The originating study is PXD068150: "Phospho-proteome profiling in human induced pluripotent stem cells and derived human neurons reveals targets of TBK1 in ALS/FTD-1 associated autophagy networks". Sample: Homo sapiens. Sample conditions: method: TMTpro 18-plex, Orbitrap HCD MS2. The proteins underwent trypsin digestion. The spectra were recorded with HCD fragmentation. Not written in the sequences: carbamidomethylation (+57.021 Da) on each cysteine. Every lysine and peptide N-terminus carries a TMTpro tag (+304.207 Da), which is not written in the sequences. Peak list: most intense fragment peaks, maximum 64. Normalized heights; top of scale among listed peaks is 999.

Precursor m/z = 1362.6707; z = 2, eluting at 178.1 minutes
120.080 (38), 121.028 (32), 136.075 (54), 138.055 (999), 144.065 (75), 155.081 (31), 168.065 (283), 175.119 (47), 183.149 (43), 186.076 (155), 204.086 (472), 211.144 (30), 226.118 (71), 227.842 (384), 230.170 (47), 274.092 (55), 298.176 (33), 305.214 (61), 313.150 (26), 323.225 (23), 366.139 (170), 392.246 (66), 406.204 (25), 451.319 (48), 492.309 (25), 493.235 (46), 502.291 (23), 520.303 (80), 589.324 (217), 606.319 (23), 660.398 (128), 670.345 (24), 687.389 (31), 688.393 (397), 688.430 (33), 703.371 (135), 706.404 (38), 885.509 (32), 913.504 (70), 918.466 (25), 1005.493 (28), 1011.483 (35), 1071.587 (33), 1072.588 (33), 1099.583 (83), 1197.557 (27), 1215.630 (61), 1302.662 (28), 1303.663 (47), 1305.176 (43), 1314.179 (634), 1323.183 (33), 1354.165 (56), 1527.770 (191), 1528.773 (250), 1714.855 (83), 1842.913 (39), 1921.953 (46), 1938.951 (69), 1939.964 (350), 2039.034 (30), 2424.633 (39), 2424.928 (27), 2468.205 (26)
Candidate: SQS[Phospho]VPGAWPGASPLSSQPLSGSSR [0.99]
PTMs: phosphorylation on S3 | Elemental formula: C108[13C]7H184N31[15N]2O41P | Calculated monoisotopic mass: 2723.3241 Da | Intensity explained: 31% | Cleavages seen: 14 of 23 | Protein's organism: Homo sapiens | Neutral mass: 2723.327 Da | Order taken from the database: S3-V4, P5-A7, P9-A11, P13-L14, S16-Q17, G21-S23
What each peak is: 175.12 is y1, 226.12 is int. PGA, 298.18 is int. SPL, 305.21 is intact tag, 313.15 is int. SQP, 392.25 is b1, 406.20 is y4, 492.31 is a2, 493.24 is y5, 502.29 is b2-H2O, 520.30 is b2, 589.32 is b3-H3PO4, 606.32 is y6, 688.39 is b4-H3PO4, 703.37 is y7, 913.50 is b7-H3PO4, 918.47 is y9, 1005.49 is y10, 1011.48 is b7, 1099.58 is b8-H3PO4, 1197.56 is b8, 1215.63 is y12, 1302.66 is y13, 1527.77 is y16, 1528.77 is y16 iso1, 1938.95 is y20